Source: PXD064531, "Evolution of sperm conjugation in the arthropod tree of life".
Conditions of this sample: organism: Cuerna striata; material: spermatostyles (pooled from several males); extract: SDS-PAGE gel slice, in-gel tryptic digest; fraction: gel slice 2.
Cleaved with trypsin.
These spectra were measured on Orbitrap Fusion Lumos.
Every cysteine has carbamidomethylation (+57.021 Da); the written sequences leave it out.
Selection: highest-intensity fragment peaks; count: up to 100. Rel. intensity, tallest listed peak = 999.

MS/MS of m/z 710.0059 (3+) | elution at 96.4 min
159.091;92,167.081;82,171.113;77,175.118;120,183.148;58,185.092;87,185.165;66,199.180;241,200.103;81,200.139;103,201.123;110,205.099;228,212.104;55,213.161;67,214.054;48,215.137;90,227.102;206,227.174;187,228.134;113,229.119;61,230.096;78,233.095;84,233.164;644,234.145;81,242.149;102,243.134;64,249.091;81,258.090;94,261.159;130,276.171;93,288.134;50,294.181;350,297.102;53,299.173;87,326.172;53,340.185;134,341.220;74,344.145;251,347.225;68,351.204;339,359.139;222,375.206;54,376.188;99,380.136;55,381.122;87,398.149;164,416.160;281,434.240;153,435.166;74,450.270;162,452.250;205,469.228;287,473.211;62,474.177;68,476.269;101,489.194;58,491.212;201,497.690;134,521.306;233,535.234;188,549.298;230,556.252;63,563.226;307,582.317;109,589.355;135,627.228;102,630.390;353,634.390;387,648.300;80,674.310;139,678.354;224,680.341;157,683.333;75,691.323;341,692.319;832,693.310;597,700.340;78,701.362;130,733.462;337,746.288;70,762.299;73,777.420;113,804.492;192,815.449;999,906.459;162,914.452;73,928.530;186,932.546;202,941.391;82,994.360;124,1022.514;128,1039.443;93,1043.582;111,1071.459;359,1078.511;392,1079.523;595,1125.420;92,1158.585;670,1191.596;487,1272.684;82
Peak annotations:
205.099 → a2
233.095 → b2
261.159 → y5^2
276.171 → y2-H2O
294.181 → y2
380.136 → b3
450.270 → y4
497.690 → b8^2
521.306 → y5
634.390 → y6
733.462 → y7
804.492 → y8
932.546 → y10
994.360 → b8
1125.420 → b9
Likeliest peptide: TMM[Oxidation]YQHADMAGAAVIAGVFK
Confidence: moderate, 75%
Runners-up: TM[Oxidation]MYQHADMAGAAVIAGVFK (very weak, 25%)
Localization is not certain.
Observed mass: 2126.996 Da
Probable co-eluting peptide: FLDDLPELEISK/2 at m/z 709.87, with y2 234.145, b3 376.188, y4 476.269, b4 491.212, y5 589.355, y7 815.449, y8 928.530, y10 1158.585